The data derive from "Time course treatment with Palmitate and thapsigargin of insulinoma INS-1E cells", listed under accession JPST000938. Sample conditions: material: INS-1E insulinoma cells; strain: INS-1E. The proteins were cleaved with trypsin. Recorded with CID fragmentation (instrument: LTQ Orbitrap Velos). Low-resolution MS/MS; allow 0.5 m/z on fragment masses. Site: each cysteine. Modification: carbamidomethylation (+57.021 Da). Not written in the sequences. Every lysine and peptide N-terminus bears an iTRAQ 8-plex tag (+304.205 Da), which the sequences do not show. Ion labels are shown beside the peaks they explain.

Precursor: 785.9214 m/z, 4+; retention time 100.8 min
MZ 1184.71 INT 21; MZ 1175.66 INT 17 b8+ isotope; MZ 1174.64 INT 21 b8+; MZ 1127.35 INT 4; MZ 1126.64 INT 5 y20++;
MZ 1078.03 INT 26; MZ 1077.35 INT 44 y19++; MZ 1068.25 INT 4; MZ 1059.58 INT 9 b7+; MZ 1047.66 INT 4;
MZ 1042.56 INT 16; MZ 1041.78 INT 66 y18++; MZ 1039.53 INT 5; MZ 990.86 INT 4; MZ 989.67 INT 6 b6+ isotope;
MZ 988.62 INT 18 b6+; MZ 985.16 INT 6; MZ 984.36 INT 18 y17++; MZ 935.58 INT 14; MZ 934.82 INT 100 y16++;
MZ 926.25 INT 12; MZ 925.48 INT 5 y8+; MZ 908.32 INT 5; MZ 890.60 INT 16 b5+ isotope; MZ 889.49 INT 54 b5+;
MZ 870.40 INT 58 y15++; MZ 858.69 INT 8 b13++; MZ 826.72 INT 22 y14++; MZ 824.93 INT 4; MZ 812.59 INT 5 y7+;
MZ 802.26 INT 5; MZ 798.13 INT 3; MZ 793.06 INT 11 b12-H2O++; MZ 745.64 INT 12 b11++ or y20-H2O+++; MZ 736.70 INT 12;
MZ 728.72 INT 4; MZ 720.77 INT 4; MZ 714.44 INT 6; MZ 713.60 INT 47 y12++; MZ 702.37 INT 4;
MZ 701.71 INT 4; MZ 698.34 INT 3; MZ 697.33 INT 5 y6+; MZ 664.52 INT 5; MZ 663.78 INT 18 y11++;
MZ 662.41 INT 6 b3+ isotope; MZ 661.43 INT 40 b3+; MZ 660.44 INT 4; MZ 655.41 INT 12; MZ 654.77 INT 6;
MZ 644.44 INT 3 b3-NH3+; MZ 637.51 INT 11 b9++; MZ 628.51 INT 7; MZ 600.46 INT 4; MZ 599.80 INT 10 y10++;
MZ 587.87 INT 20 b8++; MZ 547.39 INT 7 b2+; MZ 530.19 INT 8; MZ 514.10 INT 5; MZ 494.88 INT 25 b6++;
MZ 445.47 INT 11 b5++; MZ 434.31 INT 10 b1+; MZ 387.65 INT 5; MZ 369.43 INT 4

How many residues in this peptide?
It has 25 residues.

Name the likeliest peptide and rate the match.
ELNIDVADVESLLVQCILDNTIHGR (secure, 99%)

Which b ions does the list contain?
b1, b2, b3, b5, b6, b7, b8, b9 and b13.